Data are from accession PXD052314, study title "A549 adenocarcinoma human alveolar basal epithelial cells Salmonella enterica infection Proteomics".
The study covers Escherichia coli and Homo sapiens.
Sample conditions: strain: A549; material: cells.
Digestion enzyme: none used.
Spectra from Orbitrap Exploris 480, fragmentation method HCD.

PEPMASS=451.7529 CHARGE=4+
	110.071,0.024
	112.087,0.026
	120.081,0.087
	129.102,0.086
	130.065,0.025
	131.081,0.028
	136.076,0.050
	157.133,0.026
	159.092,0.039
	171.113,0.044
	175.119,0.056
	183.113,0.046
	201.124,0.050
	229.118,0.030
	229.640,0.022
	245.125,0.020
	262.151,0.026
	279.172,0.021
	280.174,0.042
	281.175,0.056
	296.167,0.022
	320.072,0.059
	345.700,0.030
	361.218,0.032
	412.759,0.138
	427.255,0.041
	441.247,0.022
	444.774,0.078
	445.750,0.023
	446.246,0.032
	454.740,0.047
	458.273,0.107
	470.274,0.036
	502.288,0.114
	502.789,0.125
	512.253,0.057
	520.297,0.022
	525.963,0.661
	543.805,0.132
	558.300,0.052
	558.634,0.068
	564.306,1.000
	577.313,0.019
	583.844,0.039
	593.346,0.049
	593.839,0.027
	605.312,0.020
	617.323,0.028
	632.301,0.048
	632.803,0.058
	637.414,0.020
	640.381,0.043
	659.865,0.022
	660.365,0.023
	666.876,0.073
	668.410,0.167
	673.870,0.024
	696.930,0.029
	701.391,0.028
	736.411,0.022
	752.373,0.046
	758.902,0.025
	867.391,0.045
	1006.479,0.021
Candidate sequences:
  LDSRFVFDRPLPVSR (99%)
Formula: C82H130N24O22; Calculated monoisotopic mass: 1802.9792 Da; Error: +1.8 ppm; Bonds covered: 13 of 14; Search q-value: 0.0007; Observed mass: 1802.982 Da; Order not shown by the fragments: S3-R4
Peak assignments:
112.087,immonium R-NH3
120.081,immonium F
175.119,y1
201.124,a2
229.118,b2
229.640,y4^2
245.125,y2-NH3
262.151,y2
361.218,y3
412.759,y7^2
441.247,y4-NH3
458.273,y4
470.274,y8^2
525.963,y13^3
543.805,y9^2
564.306,y14^3
593.346,y10^2
617.323,b10^2
666.876,y11^2
668.410,y6
673.870,b11^2
736.411,y12-NH3^2